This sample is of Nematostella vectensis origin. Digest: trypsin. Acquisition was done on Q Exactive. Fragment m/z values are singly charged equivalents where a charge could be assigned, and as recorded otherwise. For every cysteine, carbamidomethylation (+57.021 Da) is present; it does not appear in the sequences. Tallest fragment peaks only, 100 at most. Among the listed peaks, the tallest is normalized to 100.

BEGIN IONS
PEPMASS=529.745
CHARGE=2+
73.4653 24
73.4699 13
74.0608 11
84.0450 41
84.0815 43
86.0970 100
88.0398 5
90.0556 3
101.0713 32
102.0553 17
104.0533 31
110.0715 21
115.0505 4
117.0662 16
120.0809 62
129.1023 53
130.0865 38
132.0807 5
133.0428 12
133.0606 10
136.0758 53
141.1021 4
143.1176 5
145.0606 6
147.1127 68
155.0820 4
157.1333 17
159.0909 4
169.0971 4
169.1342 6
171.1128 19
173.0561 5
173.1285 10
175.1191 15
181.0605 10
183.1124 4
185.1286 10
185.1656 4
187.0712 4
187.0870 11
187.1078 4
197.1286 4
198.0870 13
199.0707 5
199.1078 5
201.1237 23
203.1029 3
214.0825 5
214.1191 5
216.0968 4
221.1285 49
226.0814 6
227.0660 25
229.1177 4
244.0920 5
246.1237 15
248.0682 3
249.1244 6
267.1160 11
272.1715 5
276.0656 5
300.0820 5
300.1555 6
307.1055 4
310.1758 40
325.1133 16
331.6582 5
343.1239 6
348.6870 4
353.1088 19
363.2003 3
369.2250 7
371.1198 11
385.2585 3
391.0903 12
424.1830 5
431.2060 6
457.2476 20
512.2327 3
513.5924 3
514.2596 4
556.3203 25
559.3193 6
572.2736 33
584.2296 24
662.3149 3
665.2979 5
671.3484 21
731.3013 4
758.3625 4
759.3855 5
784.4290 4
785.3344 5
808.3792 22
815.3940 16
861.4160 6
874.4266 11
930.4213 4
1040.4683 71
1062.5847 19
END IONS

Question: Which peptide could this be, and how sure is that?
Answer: QDGSVDFYK
Certainty: 0.99

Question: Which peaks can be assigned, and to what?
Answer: 147.11 = y_1; 310.18 = y_2; 457.25 = y_3; 572.27 = y_4; 671.35 = y_5; 758.36 = y_6; 815.39 = y_7; 930.42 = y_8; 244.09 = b_2; 129.10 = y_1-H2O; 130.09 = y_1-NH3; 226.08 = b_2-H2O; 227.07 = b_2-NH3; 371.12 = b_4-NH3; 584.23 = b_6-H2O; 731.30 = b_7-H2O; 101.07 = a_1; 216.10 = a_2; 84.05 = imm Q-NH3; 84.08 = imm K-NH3; 88.04 = imm D; 120.08 = imm F; 136.08 = imm Y

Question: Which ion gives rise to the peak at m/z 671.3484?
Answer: The peak at m/z 671.3484 belongs to y_5, i.e. the last 5 residues (VDFYK), charge 1+.

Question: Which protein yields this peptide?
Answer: Fibrinogen C-terminal domain-containing protein (NEMVEDRAFT_v1g123220, A7SLX6), residues 19 to 27.

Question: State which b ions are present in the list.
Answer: b2.

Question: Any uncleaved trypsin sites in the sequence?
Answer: No.